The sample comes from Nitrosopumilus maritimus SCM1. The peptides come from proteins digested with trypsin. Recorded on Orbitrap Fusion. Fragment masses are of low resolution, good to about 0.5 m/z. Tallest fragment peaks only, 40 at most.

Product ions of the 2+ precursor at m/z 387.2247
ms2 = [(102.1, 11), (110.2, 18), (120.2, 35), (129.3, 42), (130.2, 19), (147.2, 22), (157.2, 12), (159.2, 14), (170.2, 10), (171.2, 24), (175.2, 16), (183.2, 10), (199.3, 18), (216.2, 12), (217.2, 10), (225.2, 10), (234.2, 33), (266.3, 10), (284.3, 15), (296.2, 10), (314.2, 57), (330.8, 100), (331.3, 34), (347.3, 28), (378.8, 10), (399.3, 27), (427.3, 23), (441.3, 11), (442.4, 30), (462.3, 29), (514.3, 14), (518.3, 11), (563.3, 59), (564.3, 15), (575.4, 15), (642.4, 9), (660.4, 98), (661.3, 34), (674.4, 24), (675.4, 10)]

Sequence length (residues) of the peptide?
The peptide has 7 residues.

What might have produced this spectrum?
#1 IPTDISK (prob. 0.99)

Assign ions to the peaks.
* 129.3 = y1-18
* 147.2 = y1
* 183.2 = a2
* 216.2 = y2-18
* 234.2 = y2
* 284.3 = a3
* 330.8 = y6(2+)
* 347.3 = y3
* 399.3 = a4
* 427.3 = b4
* 462.3 = y4
* 563.3 = y5
* 564.3 = y5 13C
* 642.4 = y6-18
* 660.4 = y6
* 661.3 = y6 13C

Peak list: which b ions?
b4.